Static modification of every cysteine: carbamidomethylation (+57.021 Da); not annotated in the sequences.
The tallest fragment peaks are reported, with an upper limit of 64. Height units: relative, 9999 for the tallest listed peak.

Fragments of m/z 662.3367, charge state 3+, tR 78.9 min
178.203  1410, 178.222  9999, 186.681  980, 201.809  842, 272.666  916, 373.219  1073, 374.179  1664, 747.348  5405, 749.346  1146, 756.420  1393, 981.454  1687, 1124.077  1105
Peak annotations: 747.348 (y6); 374.179 (y6 2+); 981.454 (y8 +SF)
Peptide: K(gg)LPVGFTFSFPCQQSK (low, 60%)
Observed mass: 1983.988 Da

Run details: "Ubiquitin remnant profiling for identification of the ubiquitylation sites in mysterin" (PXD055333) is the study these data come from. This sample is of Homo sapiens origin. Digestion protease: trypsin. Instrument = Orbitrap Fusion Lumos; fragmentation = HCD.